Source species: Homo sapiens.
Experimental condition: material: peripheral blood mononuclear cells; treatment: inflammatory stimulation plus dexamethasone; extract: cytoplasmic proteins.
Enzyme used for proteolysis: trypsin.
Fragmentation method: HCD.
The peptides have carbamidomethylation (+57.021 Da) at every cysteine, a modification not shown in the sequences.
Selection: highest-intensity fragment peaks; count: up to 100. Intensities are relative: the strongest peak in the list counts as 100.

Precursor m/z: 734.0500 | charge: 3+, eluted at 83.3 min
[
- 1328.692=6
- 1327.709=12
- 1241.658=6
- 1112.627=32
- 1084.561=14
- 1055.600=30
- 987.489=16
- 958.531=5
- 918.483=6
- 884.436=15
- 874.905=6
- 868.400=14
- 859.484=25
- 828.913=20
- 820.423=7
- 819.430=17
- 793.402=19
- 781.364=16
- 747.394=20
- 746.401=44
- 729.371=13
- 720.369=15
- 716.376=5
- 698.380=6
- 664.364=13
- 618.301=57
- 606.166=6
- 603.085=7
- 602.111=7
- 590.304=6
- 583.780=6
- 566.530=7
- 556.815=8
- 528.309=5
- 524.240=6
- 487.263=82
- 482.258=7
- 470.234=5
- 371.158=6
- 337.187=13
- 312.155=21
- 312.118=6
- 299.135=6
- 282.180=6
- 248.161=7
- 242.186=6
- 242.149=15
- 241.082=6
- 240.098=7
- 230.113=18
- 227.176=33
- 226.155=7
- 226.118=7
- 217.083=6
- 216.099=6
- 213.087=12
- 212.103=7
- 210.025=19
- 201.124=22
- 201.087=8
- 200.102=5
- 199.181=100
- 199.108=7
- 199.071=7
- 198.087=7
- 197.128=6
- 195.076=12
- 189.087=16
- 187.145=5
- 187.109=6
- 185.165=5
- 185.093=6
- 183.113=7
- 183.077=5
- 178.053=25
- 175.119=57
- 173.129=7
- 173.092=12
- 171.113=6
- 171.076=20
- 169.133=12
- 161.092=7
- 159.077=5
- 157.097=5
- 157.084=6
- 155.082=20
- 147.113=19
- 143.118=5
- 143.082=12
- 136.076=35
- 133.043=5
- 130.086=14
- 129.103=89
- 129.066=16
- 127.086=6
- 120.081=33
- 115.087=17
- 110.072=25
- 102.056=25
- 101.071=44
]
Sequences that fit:
1) LLSTQ(+0.98)AEESQGPVLKMPSQR [85%]
2) LLSTQAEESQGPVLKMPSQR as its M+1 isotope [15%]
The 1 Da shift has two readings: isotope or deamidation.
Bond coverage: 12 of 19; From protein: Pro-interleukin-16 (IL16, Q14005); Protein positions: 944-963; Observed mass: 2199.128 Da
Marked peaks under the best match: 175.119: y1, 487.263: y4, 618.301: y5, 746.401: y6, 859.484: y7, 958.531: y8, 1055.600: y9, 528.309: y9++, 1112.627: y10, 556.815: y10++, 1327.709: y12, 664.364: y12++, 793.402: y14++, 828.913: y15++, 987.489: y18++, 227.176: b2, 470.234: y4-NH3, 729.371: y6-NH3, 720.369: y13-NH3++, 820.423: y15-NH3++, 884.436: y16-H2O++, 199.181: a2, 101.071: immonium Q, 102.056: immonium E